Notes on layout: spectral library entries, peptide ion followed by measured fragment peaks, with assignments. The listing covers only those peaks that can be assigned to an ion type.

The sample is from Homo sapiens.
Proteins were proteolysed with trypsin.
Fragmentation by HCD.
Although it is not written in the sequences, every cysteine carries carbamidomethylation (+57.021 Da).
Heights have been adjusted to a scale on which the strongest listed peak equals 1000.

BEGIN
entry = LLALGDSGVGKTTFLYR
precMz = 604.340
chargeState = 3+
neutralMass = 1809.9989
# m/e	Relative	annotation
120.081	68	imm F
129.102	85	int(GV-CO)
136.076	35	imm Y
157.097	55	int(GV)
157.134	176	int(LA-CO)
175.119	135	y1+
185.128	93	int(LA)
186.124	49	int(GK)
199.180	1000	a2+
227.175	530	b2+
260.088	26	int(GDS)
286.140	27	int(LGD)
298.213	235	b3+
317.109	26	int(GDSG)
338.183	51	y2+
357.177	31	int(ALGD)
451.266	46	y3+
598.336	60	y4+
614.838	55	y11++
699.385	98	y5+
700.863	141	y13++
757.405	86	y14++
792.924	246	y15++
800.432	219	y6+
849.468	27	y16++
928.527	87	y7+
985.546	439	y8+
1084.615	58	y9+
1141.638	72	y10+
1228.667	66	y11+
1400.711	26	y13+
1401.721	27	y13+ isotope
END
P(correct): 99%

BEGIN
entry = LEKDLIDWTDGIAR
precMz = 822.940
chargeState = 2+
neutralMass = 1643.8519
# m/e	Relative	annotation
244.130	171	int(KD)
416.266	687	y4+
486.260	264	b4+
632.338	226	y6+
701.877	795	y12++
712.431	237	b6+
818.417	759	y7+
933.439	918	y8+
1046.536	760	y9+
1159.625	334	y10+
1274.657	1000	y11+
END
P(correct): 99%